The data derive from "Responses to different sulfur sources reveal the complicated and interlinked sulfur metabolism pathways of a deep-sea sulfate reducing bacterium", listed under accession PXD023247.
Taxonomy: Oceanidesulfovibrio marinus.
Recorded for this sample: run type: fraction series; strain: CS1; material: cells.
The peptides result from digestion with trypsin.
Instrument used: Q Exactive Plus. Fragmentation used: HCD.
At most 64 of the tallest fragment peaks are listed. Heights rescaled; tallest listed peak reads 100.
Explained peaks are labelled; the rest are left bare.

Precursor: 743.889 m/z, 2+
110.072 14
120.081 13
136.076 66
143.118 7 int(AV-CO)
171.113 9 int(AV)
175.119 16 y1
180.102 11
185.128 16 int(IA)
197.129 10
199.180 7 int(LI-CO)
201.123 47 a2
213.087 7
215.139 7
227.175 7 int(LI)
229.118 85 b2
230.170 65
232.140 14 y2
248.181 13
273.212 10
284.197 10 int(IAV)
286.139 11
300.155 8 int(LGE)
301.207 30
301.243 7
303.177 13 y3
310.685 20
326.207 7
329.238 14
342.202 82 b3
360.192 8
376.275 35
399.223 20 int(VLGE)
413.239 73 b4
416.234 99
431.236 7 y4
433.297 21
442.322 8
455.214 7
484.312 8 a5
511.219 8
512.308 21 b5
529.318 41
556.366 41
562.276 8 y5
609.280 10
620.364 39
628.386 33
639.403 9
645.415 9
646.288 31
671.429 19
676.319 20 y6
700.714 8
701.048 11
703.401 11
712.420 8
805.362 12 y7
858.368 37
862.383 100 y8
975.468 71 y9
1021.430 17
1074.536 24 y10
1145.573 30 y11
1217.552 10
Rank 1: DLIAVLGENMQAGR
Probability: 0.99
Modifications: none | Calculated mass: 1485.7610 Da | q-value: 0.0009 | From protein: Elongation factor Ts (tsf, A0A6P1ZKE4) | Location: 139-152 | Species: Oceanidesulfovibrio marinus | Order not fixed by the main ion series: D1-L2